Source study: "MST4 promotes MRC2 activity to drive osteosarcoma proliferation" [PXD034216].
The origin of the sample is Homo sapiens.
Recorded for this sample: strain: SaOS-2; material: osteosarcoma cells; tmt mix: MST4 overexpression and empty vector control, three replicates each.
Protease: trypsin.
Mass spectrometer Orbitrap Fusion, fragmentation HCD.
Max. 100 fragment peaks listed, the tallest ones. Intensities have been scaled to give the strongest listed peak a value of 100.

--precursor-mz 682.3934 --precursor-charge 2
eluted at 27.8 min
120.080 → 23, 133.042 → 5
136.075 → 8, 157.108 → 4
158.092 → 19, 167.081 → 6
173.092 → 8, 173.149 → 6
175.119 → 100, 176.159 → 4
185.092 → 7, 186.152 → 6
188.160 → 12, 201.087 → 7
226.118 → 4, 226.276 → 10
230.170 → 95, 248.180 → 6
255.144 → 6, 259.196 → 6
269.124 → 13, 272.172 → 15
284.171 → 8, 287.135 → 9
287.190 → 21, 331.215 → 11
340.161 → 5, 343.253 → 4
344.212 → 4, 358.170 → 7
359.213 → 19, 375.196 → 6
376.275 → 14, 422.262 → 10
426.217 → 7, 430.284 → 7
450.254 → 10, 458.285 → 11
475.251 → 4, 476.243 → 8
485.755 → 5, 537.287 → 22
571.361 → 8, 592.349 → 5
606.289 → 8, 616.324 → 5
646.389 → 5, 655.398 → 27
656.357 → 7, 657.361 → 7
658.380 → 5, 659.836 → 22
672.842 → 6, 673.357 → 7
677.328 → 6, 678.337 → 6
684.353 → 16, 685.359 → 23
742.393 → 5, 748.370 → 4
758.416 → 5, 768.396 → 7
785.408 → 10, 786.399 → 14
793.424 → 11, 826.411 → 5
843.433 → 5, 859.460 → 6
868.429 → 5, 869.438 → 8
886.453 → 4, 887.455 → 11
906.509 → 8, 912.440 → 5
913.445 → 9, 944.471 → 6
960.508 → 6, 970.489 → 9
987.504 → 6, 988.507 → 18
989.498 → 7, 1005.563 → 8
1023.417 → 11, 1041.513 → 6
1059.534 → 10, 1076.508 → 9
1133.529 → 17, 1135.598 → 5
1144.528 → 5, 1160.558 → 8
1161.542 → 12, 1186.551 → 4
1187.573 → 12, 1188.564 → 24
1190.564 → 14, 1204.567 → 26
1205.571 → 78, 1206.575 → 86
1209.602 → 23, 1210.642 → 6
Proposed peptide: [+229.1629]-EVLSNSEK[+229.1629]
Est. probability: 0.90
Modified residues: a TMT 6/10/11-plex tag on the N-terminus and a TMT 6/10/11-plex tag on K8
Intensity explained: 18%
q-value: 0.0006
Taxon: Homo sapiens
Order not fixed by the main ion series: S4-N5
Fragment matches: whole tag 230.17, b1 359.21, b7 988.51, y1 376.28, y5 793.42, a1 331.22, b2 458.29, b7-H2O 970.49, y6 906.51, y7 1005.56, b3 571.36, a2 430.28, b6 859.46, y3 592.35